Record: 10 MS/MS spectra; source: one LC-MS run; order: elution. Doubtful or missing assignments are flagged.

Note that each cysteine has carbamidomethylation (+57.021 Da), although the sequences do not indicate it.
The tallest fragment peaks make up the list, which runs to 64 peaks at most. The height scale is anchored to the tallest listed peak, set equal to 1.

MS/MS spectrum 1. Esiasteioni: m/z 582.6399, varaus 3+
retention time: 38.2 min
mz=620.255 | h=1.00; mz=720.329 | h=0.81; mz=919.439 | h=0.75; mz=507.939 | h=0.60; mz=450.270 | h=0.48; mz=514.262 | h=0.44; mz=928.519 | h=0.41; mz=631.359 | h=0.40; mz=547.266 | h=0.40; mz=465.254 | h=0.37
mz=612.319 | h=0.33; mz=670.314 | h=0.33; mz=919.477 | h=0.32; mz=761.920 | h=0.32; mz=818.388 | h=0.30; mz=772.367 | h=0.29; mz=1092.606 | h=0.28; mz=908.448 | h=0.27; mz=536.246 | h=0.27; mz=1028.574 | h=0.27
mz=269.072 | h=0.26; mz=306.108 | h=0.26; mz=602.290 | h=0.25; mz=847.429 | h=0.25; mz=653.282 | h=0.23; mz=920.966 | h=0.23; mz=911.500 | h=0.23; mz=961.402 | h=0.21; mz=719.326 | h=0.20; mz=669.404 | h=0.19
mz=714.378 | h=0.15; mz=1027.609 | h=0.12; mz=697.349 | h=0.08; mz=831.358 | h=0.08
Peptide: TKNEQLITVVGCGGNR (90%)
Labelled peaks: 620.255 is y6 | 719.326 is y7 | 818.388 is y8 | 919.439 is y9 | 714.378 is b6 | 928.519 is b8 | 697.349 is b6-17

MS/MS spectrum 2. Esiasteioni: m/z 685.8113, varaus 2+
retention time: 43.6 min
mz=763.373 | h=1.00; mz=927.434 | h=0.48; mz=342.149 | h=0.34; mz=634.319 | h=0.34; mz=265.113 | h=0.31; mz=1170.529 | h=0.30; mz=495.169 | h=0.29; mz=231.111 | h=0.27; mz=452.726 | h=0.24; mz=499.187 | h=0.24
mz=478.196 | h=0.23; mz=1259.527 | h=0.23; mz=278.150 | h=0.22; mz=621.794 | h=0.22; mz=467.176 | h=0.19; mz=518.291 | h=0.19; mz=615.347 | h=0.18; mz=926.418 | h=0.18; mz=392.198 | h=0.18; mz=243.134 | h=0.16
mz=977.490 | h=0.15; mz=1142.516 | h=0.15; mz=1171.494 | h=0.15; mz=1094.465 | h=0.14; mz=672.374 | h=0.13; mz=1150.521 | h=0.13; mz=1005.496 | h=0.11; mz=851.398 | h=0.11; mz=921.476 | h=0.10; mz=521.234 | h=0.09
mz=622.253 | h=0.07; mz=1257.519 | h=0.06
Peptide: ISDEYELENMK (99%)
Labelled peaks: 278.150 is y2 | 392.198 is y3 | 521.234 is y4 | 634.319 is y5 | 926.418 is y7 | 1257.519 is y10 | 495.169 is int(SDEY)

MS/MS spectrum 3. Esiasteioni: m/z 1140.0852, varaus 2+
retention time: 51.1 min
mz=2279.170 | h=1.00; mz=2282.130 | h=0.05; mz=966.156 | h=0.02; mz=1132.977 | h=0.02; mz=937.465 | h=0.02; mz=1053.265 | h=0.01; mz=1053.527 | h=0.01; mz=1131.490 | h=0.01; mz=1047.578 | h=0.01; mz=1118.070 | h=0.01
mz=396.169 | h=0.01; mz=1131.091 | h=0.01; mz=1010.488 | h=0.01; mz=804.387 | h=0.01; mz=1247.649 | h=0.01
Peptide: KLHEQNVTLYSTGGTQDFIK (60%); alternatively something else (40%)
Labelled peaks: 1053.527 is y10 | 1010.488 is b18^2 | 1131.091 is prec-18^2 | 2279.170 is prec

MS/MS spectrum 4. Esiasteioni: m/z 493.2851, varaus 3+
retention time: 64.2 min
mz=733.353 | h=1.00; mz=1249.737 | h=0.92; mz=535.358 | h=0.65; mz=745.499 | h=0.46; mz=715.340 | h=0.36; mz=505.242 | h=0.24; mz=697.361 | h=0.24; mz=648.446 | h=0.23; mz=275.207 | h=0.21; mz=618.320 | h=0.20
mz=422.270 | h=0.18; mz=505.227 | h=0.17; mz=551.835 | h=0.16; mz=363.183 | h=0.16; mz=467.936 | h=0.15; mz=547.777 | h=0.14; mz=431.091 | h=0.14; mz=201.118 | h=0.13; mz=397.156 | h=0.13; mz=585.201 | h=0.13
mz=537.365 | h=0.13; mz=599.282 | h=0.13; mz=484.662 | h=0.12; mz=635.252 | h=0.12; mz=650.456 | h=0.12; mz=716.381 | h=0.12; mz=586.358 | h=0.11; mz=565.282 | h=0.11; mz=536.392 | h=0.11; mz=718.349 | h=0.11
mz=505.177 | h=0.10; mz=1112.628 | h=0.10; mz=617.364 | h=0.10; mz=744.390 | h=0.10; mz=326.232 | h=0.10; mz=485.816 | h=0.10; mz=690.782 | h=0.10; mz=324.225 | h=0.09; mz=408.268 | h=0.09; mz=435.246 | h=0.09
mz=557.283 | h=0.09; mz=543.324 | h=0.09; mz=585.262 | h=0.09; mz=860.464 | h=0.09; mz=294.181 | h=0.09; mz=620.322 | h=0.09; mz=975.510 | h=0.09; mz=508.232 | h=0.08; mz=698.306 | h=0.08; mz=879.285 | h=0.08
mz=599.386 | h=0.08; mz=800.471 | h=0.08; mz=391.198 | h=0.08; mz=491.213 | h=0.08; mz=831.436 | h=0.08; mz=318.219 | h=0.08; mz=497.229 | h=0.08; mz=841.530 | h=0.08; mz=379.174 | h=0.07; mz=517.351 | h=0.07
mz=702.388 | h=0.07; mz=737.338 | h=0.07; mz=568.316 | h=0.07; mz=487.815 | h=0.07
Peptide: DLFDKNPLLFKK (99%)
Labelled peaks: 275.207 is y2 | 422.270 is y3 | 535.358 is y4 | 648.446 is y5 | 745.499 is y6 | 551.835 is y9^2 | 1249.737 is y10 | 491.213 is b4 | 733.353 is b6 | 517.351 is y4-18 | 485.816 is y8-17^2 | 543.324 is y9-17^2 | 715.340 is b6-18 | 391.198 is int(FDK) | 505.242 is int(FDKN)

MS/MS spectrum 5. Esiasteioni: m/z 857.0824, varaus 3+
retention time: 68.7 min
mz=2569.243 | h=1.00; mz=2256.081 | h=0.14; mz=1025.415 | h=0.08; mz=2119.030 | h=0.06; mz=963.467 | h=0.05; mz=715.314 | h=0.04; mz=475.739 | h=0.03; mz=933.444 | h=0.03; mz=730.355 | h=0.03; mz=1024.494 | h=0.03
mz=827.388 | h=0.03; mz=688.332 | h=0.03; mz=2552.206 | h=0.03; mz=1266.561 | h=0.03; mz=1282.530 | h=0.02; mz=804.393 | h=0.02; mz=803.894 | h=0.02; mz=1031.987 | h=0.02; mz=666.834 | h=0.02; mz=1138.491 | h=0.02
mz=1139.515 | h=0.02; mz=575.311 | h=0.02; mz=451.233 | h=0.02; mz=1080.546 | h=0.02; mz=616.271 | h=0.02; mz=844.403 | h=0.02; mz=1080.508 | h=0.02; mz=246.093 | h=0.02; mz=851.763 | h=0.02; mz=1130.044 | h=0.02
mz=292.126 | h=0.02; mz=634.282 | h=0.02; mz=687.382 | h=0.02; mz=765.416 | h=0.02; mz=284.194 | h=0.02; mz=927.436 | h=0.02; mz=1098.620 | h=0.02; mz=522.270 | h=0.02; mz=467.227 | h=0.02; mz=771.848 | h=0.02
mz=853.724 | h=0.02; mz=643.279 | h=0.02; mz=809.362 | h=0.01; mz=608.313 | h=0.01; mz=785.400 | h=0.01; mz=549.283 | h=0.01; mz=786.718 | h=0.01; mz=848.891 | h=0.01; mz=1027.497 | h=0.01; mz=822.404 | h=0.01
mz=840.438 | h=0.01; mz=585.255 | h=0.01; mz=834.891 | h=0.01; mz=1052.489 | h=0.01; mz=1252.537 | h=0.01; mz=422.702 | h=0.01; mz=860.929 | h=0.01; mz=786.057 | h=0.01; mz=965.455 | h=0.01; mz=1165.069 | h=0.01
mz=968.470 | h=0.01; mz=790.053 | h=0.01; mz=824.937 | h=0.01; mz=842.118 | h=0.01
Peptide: DVVHATQAQMLHQFGGENVFQGR (90%)
Labelled peaks: 963.467 is y9 | 688.332 is y12^2 | 1024.494 is y18^2 | 2119.030 is y19 | 2256.081 is y20 | 451.233 is b4 | 522.270 is b5 | 822.404 is b8 | 475.739 is b9^2 | 730.355 is b13^2 | 803.894 is b14^2 | 860.929 is b16^2 | 1031.987 is b19^2 | 965.455 is y17-17^2 | 804.393 is b8-18 | 933.444 is b9-17 | 467.227 is b9-17^2 | 2569.243 is prec

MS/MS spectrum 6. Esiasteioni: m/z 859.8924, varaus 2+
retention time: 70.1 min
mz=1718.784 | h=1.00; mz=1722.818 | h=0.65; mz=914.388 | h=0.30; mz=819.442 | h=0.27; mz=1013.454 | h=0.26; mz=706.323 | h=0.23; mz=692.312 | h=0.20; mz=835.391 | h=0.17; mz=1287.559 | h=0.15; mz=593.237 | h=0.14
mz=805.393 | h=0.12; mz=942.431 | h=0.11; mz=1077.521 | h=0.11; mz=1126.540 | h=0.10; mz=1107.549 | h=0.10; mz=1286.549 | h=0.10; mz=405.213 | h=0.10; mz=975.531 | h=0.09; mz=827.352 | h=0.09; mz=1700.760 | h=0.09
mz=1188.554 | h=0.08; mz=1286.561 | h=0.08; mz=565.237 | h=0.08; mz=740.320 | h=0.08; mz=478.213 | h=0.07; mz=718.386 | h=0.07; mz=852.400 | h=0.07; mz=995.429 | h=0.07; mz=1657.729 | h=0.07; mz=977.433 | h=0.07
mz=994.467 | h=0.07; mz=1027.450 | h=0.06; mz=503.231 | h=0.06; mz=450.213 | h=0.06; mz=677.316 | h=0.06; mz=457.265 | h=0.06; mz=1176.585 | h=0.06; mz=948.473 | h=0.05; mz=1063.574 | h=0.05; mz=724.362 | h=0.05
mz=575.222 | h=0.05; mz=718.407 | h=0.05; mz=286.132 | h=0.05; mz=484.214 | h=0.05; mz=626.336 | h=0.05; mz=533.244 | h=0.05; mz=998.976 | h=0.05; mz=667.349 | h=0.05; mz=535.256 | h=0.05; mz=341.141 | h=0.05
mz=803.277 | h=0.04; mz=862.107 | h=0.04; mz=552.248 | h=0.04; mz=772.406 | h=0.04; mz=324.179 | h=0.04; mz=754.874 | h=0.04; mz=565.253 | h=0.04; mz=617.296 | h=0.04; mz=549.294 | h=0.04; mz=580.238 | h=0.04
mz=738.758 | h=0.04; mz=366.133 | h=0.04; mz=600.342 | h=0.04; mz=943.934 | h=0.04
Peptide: LDGFCIVSSDSDFTR (90%)
Labelled peaks: 740.320 is y6 | 827.352 is y7 | 914.388 is y8 | 1013.454 is y9 | 1126.540 is y10 | 1286.561 is y11 | 593.237 is b5 | 706.323 is b6 | 805.393 is b7 | 575.222 is b5-18 | 478.213 is int(GFCI)

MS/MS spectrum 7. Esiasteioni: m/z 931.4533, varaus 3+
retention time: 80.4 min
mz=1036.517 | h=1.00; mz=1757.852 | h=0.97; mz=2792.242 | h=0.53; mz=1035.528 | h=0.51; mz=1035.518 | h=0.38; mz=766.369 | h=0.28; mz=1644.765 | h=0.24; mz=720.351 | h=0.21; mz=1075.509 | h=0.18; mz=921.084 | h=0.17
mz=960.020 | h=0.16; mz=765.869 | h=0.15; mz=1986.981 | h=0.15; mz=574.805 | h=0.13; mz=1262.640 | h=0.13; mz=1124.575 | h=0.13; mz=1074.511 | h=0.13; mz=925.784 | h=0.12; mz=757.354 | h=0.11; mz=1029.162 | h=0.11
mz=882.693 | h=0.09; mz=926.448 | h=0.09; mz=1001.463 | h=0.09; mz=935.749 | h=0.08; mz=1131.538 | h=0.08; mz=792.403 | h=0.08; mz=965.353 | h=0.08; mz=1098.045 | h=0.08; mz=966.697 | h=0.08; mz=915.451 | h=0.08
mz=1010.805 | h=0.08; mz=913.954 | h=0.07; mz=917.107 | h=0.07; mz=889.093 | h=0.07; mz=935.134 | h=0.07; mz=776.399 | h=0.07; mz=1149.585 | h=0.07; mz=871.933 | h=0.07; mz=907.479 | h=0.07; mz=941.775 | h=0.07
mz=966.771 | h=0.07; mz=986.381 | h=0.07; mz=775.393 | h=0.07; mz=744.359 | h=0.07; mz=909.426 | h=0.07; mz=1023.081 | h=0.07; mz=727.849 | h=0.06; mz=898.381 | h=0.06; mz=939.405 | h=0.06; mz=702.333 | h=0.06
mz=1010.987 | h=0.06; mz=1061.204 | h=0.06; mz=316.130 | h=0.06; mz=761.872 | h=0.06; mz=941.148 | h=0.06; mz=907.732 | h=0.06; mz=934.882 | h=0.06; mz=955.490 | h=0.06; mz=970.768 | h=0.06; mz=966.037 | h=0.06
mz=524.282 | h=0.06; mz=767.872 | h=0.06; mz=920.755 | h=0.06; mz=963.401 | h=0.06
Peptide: DSITEDKVWWGNVNIPFAPEAFEK (60%); alternatively something else (40%)
Labelled peaks: 720.351 is y6 | 1035.518 is y9 | 574.805 is y10^2 | 1262.640 is y11 | 1074.511 is b9 | 765.869 is b13^2 | 1644.765 is b14 | 1757.852 is b15 | 1986.981 is y17-17 | 757.354 is b13-17^2 | 925.784 is prec-17^3

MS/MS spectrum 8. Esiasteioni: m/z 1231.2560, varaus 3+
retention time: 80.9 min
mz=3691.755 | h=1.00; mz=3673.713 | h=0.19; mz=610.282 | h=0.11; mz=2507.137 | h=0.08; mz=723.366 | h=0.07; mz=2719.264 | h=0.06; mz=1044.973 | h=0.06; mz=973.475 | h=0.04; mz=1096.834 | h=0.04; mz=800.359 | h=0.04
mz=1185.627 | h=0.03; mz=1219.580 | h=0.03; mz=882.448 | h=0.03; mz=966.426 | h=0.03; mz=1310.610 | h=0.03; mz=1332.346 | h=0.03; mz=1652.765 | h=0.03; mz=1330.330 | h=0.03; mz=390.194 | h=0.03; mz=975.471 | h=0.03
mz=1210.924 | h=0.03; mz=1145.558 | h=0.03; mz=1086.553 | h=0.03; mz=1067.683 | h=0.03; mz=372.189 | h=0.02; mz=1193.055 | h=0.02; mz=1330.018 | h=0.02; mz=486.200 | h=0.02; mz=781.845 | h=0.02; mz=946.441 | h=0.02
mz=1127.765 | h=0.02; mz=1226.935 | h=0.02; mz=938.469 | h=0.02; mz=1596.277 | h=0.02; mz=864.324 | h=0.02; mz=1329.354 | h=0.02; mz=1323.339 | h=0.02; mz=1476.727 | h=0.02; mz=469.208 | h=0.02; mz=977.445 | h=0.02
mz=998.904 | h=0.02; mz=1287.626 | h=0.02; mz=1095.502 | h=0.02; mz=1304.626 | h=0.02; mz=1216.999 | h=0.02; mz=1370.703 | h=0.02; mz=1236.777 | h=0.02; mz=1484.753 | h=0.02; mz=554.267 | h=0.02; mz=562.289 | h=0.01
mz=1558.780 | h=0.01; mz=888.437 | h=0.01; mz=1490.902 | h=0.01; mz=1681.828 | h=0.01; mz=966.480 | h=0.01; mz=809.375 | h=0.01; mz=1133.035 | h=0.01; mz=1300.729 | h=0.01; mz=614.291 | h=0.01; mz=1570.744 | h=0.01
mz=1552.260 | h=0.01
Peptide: GSSTATSTDFDGKFTLNSTTSTGEIVISYLGYENK (60%); alternatively something else (40%)
Labelled peaks: 390.194 is y3 | 610.282 is y5 | 723.366 is y6 | 973.475 is y8 | 1086.553 is y9 | 1185.627 is y10 | 1484.753 is y13 | 1145.558 is y21^2 | 2507.137 is b25 | 2719.264 is b27 | 372.189 is y3-18 | 800.359 is b16-17^2 | 1044.973 is b21-18^2 | 1095.502 is b22-18^2 | 3691.755 is prec

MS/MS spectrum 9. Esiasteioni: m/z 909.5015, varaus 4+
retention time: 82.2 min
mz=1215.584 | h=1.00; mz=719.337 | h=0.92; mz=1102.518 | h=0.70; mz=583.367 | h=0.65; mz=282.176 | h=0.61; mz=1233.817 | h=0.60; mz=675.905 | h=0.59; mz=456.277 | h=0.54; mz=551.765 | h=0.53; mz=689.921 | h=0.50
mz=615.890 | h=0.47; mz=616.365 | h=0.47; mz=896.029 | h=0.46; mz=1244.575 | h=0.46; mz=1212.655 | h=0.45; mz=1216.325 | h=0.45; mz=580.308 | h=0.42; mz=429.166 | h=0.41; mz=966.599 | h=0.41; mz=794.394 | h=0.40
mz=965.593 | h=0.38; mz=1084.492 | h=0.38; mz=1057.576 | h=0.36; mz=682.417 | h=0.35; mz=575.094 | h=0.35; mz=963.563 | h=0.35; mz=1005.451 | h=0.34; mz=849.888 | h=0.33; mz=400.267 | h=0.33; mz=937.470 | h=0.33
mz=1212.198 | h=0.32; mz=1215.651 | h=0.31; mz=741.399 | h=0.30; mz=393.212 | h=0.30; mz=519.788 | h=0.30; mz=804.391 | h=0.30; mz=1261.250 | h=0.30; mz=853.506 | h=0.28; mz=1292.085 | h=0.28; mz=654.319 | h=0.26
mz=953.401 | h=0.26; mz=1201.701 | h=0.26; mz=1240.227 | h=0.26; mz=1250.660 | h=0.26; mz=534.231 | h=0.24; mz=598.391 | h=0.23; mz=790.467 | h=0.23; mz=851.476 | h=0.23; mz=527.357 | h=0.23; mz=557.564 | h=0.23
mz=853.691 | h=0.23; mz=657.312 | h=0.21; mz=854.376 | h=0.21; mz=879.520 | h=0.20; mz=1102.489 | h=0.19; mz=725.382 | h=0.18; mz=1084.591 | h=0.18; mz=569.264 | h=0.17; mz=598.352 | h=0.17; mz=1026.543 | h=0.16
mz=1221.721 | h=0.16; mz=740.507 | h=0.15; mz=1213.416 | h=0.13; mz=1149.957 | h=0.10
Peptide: VSVLKPLDIVTTAGSAGNIVAALQTLPGTQSVGEDGR (60%); alternatively something else (40%)
Labelled peaks: 719.337 is y7 | 1005.451 is y10 | 1102.518 is y11 | 551.765 is y11^2 | 1215.584 is y12 | 527.357 is b5 | 965.593 is b9 | 583.367 is b11^2 | 1084.492 is y11-18 | 1201.701 is b25-18^2 | 966.599 is b9 isotope

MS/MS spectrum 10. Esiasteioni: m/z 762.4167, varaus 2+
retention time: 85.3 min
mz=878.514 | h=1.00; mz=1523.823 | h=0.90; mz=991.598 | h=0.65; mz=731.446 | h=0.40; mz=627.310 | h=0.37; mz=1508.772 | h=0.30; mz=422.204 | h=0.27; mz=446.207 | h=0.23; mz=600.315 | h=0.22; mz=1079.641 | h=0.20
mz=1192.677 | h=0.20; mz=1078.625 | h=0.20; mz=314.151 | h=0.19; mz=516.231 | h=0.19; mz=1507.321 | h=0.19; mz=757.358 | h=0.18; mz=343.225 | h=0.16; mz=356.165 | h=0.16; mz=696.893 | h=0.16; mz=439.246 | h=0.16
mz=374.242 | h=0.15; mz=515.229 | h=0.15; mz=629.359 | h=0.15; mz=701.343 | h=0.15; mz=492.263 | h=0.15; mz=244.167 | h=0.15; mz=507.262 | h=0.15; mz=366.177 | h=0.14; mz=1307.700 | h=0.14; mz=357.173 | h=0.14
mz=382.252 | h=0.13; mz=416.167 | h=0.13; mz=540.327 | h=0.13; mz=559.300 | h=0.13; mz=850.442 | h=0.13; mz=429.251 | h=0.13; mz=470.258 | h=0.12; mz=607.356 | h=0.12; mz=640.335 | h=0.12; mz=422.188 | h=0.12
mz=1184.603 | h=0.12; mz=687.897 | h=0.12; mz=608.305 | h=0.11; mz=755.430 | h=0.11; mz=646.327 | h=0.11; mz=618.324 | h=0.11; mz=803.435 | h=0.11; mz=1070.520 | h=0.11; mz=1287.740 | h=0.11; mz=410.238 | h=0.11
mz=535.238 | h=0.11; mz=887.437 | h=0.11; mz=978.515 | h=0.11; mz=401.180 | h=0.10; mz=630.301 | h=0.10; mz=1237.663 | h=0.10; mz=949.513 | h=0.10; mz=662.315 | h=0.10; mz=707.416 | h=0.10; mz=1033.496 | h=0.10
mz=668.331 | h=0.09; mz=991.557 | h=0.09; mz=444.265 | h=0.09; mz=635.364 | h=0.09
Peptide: MSINSIFQFLVPK (99%)
Labelled peaks: 244.167 is y2 | 731.446 is y6 | 878.514 is y7 | 991.598 is y8 | 1078.625 is y9 | 1192.677 is y10 | 696.893 is y12^2 | 446.207 is b4 | 646.327 is b6 | 1287.740 is y11-18 | 687.897 is y12-18^2 | 314.151 is b3-18 | 515.229 is b5-18 | 618.324 is a6 | 1523.823 is prec

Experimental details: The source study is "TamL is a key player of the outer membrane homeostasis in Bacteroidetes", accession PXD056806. This one is from Flavobacterium johnsoniae. Experimental condition: medium: CYE medium. Proteins were subjected to digestion with trypsin. MS/MS acquired on timsTOF Pro.